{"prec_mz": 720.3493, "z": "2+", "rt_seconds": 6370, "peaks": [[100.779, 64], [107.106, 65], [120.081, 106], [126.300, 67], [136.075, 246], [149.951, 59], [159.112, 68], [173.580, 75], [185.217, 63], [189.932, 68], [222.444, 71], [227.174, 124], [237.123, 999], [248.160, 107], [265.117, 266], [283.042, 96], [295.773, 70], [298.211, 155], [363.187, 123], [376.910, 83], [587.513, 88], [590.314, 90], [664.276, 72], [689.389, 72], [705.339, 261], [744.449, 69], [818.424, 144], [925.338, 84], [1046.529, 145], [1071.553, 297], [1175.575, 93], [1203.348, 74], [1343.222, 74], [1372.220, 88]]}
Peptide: TYEDLLDNLDTK
Chance of being right: 99%
Modifications: none | Elemental formula: C62H98N14O25 | Theoretical neutral mass: 1438.6828 Da | Bond coverage: 7 of 11 | Protein: Sulfurtransferase (LOC115586021, A0A671WCE7) | Residues: 160-171 | Organism: Sparus aurata | Precursor neutral mass: 1438.684 Da | Order not fixed by the main ion series: T1-Y2, D4-L5, N8-L9, T11-K12
Assignments:
136.075 imm(Y)
227.174 internal LL
237.123 a2
248.160 y2
265.117 b2
363.187 y3
590.314 y5
705.339 y6
818.424 y7
1046.529 y9
1175.575 y10

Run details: Organism: Sparus aurata. Digestion of the proteins employed trypsin. The peptides were measured on Q Exactive.